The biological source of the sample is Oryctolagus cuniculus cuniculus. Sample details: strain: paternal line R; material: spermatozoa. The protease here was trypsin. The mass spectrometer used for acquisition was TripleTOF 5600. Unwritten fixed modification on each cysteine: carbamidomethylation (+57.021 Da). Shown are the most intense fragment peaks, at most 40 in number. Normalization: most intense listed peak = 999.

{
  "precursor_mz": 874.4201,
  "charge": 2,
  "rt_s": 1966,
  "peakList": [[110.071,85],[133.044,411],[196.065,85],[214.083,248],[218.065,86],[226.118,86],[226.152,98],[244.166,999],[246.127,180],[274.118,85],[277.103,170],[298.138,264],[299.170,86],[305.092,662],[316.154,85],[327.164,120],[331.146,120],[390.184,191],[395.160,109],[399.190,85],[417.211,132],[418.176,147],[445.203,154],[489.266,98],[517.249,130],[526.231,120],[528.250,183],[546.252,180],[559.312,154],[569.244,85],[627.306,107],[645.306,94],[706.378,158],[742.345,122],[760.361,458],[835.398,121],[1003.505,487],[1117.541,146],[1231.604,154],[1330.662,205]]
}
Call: SGCIVNNPAEFTVDPK
Conf.: confident, 99%
PTMs: only the fixed ones; Formula: C75H118N20O26S; Theoretical neutral mass: 1746.8247 Da; Precursor mass error: +0.5 ppm; Bond coverage: 8 of 15; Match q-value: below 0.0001; Source protein: Filamin B (FLNB, A0A5F9CIE4); Residues: 658-673; Taxon: Oryctolagus cuniculus
Peak labels:
244.17  y2+ +PK
559.31  y5+ +TVD
706.38  y6+ +F
1003.51  y9+ +PAE
1117.54  y10+ +N
1231.60  y11+ +N
1330.66  y12+ +V
305.09  b3+ +SGC
418.18  b4+ +I
517.25  b5+ +V
390.18  a4+
298.14  internal PAE
331.15  internal GCI
133.04  C(cam) immonium